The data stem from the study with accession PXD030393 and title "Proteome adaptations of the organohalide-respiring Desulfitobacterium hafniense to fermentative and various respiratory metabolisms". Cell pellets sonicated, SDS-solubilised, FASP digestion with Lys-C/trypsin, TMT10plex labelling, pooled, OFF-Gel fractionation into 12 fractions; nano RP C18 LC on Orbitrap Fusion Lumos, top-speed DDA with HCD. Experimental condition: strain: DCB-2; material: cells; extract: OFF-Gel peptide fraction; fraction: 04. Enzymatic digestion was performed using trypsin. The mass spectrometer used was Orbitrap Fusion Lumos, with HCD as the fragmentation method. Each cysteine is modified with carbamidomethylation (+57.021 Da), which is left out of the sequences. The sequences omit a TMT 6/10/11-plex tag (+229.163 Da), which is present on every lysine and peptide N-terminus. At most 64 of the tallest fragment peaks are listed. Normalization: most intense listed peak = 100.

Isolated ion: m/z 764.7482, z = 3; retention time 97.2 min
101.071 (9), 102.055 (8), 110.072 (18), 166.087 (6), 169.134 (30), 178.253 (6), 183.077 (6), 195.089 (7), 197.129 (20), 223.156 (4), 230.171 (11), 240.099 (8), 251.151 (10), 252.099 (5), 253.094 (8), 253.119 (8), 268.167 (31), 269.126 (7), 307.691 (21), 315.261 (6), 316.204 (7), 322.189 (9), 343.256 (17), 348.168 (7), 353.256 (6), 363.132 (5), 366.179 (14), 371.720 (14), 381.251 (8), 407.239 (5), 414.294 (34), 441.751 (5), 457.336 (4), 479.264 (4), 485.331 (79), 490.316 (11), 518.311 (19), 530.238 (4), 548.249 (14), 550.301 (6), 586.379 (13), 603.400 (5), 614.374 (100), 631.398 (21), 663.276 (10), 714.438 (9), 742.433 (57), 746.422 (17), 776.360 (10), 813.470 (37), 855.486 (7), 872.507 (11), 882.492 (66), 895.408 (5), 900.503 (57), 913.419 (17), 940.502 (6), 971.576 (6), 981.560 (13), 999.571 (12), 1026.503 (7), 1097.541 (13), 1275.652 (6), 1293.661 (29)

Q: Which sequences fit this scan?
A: {"LAAEQASVPVALHLDHGTSF": 0.99}

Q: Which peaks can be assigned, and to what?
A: 101.071 (imm. Q), 102.055 (imm. E), 110.072 (imm. H), 166.087 (y(1)+), 169.134 (VP-CO internal), 195.089 (HG internal), 197.129 (VP internal), 223.156 (LH-CO internal), 230.171 (tag ion), 251.151 (LH internal), 253.094 (DH internal), 253.119 (y(2)+), 268.167 (PVA internal), 315.261 (a(1)+), 322.189 (ALH internal), 343.256 (b(1)+), 366.179 (HLD internal), 381.251 (PVAL internal), 414.294 (b(2)+), 457.336 (a(3)+), 479.264 (LHLD internal), 485.331 (b(3)+), 518.311 (PVALH internal), 530.238 (y(5)-H2O+), 548.249 (y(5)+), 586.379 (a(4)+), 614.374 (b(4)+), 631.398 (PVALHL internal), 663.276 (y(6)+), 714.438 (a(5)+), 742.433 (b(5)+), 776.360 (y(7)+), 813.470 (b(6)+), 872.507 (a(7)+), 882.492 (b(7)-H2O+), 895.408 (y(8)-H2O+), 900.503 (b(7)+), 913.419 (y(8)+), 971.576 (a(8)+), 981.560 (b(8)-H2O+), 999.571 (b(8)+), 1026.503 (y(9)+), 1097.541 (y(10)+), 1275.652 (y(12)-H2O+), 1293.661 (y(12)+)

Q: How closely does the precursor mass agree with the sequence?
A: Calculated m/z: 764.7444; error: +5.0 ppm.

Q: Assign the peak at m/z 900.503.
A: mz=900.503; ion=b(7)+; description=the first 7 residues (LAAEQAS), charge 1+

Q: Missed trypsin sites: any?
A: None were missed.